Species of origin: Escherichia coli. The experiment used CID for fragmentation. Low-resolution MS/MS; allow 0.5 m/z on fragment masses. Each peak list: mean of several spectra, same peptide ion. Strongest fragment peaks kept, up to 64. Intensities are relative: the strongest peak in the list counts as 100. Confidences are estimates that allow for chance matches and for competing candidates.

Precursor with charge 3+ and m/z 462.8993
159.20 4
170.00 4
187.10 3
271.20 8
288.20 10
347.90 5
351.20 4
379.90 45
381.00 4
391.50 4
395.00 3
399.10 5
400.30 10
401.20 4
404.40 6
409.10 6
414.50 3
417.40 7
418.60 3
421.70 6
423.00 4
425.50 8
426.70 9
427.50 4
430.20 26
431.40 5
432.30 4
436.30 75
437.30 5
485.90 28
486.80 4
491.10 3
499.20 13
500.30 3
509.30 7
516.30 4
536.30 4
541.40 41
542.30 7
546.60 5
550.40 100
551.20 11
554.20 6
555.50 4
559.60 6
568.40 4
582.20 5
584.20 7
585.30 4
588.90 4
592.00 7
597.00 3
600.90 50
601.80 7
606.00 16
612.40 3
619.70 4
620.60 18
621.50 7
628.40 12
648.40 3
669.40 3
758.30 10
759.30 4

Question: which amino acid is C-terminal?
Residue: arginine (R).

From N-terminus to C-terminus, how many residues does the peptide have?
Number of residues: 11.

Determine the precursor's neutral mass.
Subtract 1.00728 from the m/z and multiply the result by 3: 1385.676 Da.

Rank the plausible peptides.
#1 WTEVIGM[Oxidation]EHIR (confidence 99%)

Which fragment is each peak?
271.20 y2-NH3 or b2-NH3, 288.20 y2 or b2, 379.90 y6(2+), 436.30 y7(2+), 485.90 y8(2+), 516.30 b4, 541.40 b9-H2O(2+) or y9-H2O(2+), 550.40 y9(2+) or b9(2+), 600.90 y10(2+), 758.30 y6, 759.30 y6+i

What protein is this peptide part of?
Lipid A biosynthesis lauroyltransferase (lpxL, P0ACV0), residues 107 to 117.

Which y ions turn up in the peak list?
y6, y7, y8 and y10.